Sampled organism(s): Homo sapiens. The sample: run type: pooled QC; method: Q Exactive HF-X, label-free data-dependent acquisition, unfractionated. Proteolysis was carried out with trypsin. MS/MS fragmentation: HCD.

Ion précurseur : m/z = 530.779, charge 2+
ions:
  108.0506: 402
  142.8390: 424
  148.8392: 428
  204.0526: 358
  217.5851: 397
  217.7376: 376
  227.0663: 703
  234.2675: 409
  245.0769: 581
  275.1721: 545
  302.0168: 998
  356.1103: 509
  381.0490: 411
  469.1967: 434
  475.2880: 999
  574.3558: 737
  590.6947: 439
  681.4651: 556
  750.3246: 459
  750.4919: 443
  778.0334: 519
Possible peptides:
1) EDELVSLQK | near certain
Modifications: none
Chemical formula: C45H77N11O18
Cleavages seen: 4 of 8
Protein: Tropomyosin alpha-1 chain (TPM1, P09493)
Protein's organism: Homo sapiens
Measured neutral mass: 1059.543 Da
Cleavage: one end was not made by the enzyme
Order not fixed by the main ion series: E1-D2, E3-L4, S6-L7, Q8-K9
Identified fragments:
275.1721  y2 +QK
475.2880  y4 +SL
574.3558  y5 +V
245.0769  b2 +ED
227.0663  b2-H2O
356.1103  b3-H2O
469.1967  b4-H2O